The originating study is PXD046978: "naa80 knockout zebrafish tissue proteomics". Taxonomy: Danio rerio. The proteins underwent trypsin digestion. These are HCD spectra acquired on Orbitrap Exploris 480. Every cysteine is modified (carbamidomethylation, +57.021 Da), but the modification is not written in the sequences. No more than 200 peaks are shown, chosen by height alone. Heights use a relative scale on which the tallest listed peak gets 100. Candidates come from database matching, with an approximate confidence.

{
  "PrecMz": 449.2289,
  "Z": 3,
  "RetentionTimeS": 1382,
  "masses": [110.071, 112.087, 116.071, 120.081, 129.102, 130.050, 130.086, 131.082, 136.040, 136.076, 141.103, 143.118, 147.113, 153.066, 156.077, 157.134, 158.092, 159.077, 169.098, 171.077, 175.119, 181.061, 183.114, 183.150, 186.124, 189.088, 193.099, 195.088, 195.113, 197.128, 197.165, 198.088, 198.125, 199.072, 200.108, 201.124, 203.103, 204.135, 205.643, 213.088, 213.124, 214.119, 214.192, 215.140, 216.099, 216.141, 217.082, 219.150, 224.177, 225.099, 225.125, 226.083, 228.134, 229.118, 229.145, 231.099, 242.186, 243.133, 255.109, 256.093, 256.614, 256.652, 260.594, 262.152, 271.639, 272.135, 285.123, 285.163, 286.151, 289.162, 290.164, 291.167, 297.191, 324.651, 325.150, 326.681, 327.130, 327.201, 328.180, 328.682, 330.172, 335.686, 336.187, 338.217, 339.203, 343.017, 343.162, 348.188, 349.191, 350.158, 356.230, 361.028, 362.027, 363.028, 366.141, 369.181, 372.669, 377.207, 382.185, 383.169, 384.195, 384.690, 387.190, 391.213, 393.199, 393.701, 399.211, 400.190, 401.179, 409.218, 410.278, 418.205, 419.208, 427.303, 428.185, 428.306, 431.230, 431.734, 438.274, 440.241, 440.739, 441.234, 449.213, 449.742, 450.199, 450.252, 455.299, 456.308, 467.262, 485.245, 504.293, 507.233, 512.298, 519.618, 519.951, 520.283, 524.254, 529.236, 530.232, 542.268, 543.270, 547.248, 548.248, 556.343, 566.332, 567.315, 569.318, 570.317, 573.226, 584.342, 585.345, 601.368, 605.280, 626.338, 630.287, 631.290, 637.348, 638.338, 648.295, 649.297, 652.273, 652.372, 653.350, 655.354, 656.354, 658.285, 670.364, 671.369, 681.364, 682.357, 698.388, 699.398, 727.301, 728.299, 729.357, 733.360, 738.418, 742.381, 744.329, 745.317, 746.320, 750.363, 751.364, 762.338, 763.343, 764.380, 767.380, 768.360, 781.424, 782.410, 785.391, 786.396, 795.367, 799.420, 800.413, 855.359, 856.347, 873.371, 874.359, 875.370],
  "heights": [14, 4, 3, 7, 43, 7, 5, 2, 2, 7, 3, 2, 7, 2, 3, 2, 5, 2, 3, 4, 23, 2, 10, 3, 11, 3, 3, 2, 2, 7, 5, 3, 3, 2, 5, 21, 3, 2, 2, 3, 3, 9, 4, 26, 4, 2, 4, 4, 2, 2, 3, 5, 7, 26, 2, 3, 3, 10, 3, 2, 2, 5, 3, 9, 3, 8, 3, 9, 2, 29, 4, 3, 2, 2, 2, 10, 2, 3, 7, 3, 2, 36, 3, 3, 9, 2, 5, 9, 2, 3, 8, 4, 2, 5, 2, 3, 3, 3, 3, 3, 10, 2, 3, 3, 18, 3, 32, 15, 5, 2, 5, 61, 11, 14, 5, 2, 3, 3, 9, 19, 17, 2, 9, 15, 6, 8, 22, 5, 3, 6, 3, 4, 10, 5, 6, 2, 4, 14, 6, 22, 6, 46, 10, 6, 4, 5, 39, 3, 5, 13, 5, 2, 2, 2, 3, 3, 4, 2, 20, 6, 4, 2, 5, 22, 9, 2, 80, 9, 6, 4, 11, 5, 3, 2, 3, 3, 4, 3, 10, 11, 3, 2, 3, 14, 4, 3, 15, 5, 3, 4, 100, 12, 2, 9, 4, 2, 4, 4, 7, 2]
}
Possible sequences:
1. KINVENTEENR - 99%
Mods: none; Error: +1.1 ppm; Matched intensity: 31%; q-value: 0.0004; Protein: Fructose-bisphosphate aldolase B (aldob, Q8JH71); Location: 46-56; Organism: Danio rerio; Neutral mass: 1344.665 Da; Cleavage: one end was not made by the enzyme; Order not fixed by the main ion series: K1-I2
Peak assignments:
175.119,y1 +R
289.162,y2 +N
418.205,y3 +E
547.248,y4 +E
648.295,y5 +T
324.651,y5++
762.338,y6 +N
242.186,b2 +KI
356.230,b3 +N
455.299,b4 +V
584.342,b5 +E
698.388,b6 +N
158.092,y1-NH3
272.135,y2-NH3
400.190,y3-H2O
401.179,y3-NH3
529.236,y4-H2O
630.287,y5-H2O
744.329,y6-H2O
745.317,y6-NH3
372.669,y6-H2O++
873.371,y7-H2O
874.359,y7-NH3
224.177,b2-H2O
338.217,b3-H2O
339.203,b3-NH3
438.274,b4-NH3
219.150,b4-H2O++
566.332,b5-H2O
567.315,b5-NH3
681.364,b6-NH3
781.424,b7-H2O
782.410,b7-NH3
391.213,b7-H2O++
214.192,a2
427.303,a4
556.343,a5
325.150,internal NVE-H2O
327.201,internal INV
343.162,internal NVE
112.087,Imm-R-NH3
290.164,y2 isotope
419.208,y3 isotope
428.306,a4 isotope
548.248,y4 isotope
585.345,b5 isotope
631.290,y5-H2O isotope
649.297,y5 isotope
699.398,b6 isotope
746.320,y6-NH3 isotope
763.343,y6 isotope
875.370,y7-NH3 isotope